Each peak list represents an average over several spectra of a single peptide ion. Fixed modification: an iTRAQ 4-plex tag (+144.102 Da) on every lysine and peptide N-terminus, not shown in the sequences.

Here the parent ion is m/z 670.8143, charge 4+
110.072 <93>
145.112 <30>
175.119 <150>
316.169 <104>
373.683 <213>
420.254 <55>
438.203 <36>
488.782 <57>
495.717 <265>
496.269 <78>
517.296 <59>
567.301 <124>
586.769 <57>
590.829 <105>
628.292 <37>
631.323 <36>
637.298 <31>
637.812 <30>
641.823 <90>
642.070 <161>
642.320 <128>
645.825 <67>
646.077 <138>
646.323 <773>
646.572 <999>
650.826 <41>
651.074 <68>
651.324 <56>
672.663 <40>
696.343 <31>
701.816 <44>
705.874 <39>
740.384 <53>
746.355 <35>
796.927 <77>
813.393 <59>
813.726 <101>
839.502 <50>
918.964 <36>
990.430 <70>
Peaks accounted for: {"110.072": "H immonium", "145.112": "cleaved tag", "175.119": "y1", "316.169": "b5²⁺", "373.683": "b6²⁺", "420.254": "y6²⁺", "438.203": "b7²⁺", "488.782": "y7²⁺", "495.717": "b8²⁺", "496.269": "y4", "517.296": "y8²⁺", "567.301": "y5", "586.769": "b10-H3PO4²⁺", "590.829": "y9²⁺", "631.323": "b5", "637.298": "b11-H3PO4²⁺", "646.323": "p-H3PO4⁴⁺", "646.572": "p-H3PO4⁴⁺ isotope", "701.816": "b12-H3PO4²⁺", "705.874": "y11²⁺", "740.384": "y12-H3PO4²⁺", "746.355": "b6", "796.927": "y13-H3PO4²⁺", "839.502": "y6", "918.964": "y15-H3PO4²⁺", "990.430": "b8"}
Rank 1: ASRGDDEDIS[+79.9663]TEFGHKAPSHR
Confidence: 95%
PTMs: phosphorylation on S10
Molecular formula: C103[13C]6H171N34[15N]2O41P
Share of listed intensity explained: 78%
Cleavages seen: 12 of 20
Residues whose order the peaks leave open: A1-D5, I9-S10, T11-E12, P18-H20

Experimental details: The sample was sourced from Mus musculus. Fragmentation by HCD.